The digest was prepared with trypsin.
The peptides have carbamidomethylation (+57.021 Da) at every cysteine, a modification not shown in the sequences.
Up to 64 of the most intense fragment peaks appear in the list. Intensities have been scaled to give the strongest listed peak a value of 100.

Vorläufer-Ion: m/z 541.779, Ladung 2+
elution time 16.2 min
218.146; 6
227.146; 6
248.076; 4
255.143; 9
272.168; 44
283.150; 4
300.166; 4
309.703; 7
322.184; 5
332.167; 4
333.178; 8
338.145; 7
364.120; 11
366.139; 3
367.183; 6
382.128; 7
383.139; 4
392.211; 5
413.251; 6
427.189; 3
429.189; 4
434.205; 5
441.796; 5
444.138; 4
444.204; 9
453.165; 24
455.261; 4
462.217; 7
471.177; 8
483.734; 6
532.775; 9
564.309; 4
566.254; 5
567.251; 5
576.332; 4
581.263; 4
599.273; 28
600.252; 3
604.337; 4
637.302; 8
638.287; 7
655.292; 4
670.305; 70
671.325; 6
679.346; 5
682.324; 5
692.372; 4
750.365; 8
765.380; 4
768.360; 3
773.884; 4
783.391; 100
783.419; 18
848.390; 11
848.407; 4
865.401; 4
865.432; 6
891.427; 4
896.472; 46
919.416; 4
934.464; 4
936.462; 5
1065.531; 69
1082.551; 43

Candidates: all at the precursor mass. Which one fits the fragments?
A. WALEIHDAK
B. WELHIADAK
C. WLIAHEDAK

C = WLIAHEDAK. Matched b and y ions stand at 5 for A, 6 for B and 11 for C.

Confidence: confident, 99%
Peak assignments:
| m/z | ion |
|---|---|
| 218.146 | y2 |
| 272.168 | a2 |
| 300.166 | b2 |
| 322.184 | int(IAH) |
| 333.178 | y3 |
| 338.145 | int(AHE) |
| 413.251 | b3 |
| 444.204 | y4-18 |
| 462.217 | y4 |
| 532.775 | prec-18^2+ |
| 581.263 | y5-18 |
| 599.273 | y5 |
| 670.305 | y6 |
| 765.380 | y7-18 |
| 783.391 | y7 |
| 865.432 | b7 |
| 896.472 | y8 |
| 936.462 | b8 |
| 1082.551 | prec |